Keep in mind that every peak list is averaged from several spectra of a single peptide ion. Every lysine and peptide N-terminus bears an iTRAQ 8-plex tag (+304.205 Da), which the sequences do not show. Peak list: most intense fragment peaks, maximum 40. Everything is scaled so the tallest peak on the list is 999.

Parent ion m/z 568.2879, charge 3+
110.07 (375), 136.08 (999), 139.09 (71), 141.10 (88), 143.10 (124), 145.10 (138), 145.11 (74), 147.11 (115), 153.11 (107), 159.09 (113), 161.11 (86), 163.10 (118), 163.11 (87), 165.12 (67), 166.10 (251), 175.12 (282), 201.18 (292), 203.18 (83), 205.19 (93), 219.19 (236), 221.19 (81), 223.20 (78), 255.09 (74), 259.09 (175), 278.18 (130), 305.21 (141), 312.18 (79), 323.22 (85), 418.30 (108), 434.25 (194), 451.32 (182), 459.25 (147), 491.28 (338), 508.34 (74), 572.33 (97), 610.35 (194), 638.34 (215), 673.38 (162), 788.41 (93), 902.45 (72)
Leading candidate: EGFYNN(deam)TIFHR
Probability: 95%
Molecular formula: C71[13C]7H111N20[15N]O22
Share of listed intensity explained: 52%
Cleavages seen: 10 of 10
Protein match: Peptidyl-prolyl cis-trans isomerase B (ppiB, P23869)
Location: 33-43
Stretches of unproven order: none
Ions assigned: 110.07 is imm(H); 136.08 is imm(Y); 175.12 is y1; 305.21 is cleaved tag; 312.18 is y2; 434.25 is b1; 459.25 is y3; 491.28 is b2; 572.33 is y4; 610.35 is a3; 638.34 is b3; 673.38 is y5; 788.41 is y6; 902.45 is y7

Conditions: Species of origin: Escherichia coli. Fragmented by HCD.